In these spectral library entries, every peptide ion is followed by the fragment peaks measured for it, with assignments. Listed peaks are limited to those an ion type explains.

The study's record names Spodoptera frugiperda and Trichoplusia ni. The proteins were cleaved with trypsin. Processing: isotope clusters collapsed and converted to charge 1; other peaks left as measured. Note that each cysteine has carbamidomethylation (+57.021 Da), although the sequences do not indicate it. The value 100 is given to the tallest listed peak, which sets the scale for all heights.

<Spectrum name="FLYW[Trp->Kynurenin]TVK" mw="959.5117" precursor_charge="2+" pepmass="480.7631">
<mass>813.449 700.365 537.305 520.277 455.192 437.181 354.144 347.229 292.128 277.154 261.160 249.160 246.181 233.165 201.123 173.129 147.113 136.076 130.086 129.102 120.081</mass>
<abundance>4.0 16.3 3.5 3.6 8.2 8.5 9.2 9.6 1.9 2.6 4.9 3.9 8.9 31.1 2.8 3.5 14.7 20.1 7.0 12.5 100.0</abundance>
<label>"y6" "y5" "y4" "y4-NH3" "int YW[Trp->Kynurenin]T" "int YW[Trp->Kynurenin]T-H2O" "int YW[Trp->Kynurenin]" "y3" "int W[Trp->Kynurenin]T" "int LY" "b2" "int LY-CO" "y2" "a2" "int TV" "int TV-CO" "y1" "Y immonium" "y1-NH3" "y1-H2O" "F immonium"</label>
</Spectrum>
Est. probability: 0.90

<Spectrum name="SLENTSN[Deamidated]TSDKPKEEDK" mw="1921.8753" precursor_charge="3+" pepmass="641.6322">
<mass>1722.764 1704.752 1593.724 1576.689 1479.682 1461.668 1378.636 1360.622 1291.598 1176.581 1075.532 988.489 873.469 745.373 727.362 599.267 520.226 391.184 373.172 330.164 304.114 286.103 262.140 244.129 244.093 226.154 226.083 216.098 201.123 188.104 173.129 147.113 130.087 129.102</mass>
<abundance>9.3 13.4 8.3 5.9 9.6 4.7 14.6 3.1 5.7 12.7 5.7 3.7 7.8 18.3 4.4 3.7 3.5 3.0 2.8 2.6 2.4 2.4 9.1 2.3 3.8 2.9 5.2 5.6 22.4 2.1 100.0 10.2 5.8 15.4</abundance>
<label>"y15" "y15-H2O" "y14" "y14-NH3" "y13" "y13-H2O" "y12" "y12-H2O" "y11" "y10" "y9" "y8" "y7" "y6" "y6-H2O" "int PKEED" "y4" "y3" "y3-H2O" "b3" "int TSN[Deamidated]" "int TSN[Deamidated]-H2O" "y2" "y2-H2O" "int EN" "int KP" "int EN-H2O" "int NT" "b2" "int NT-CO" "a2" "y1" "y1-NH3" "y1-H2O"</label>
</Spectrum>
Est. probability: 0.99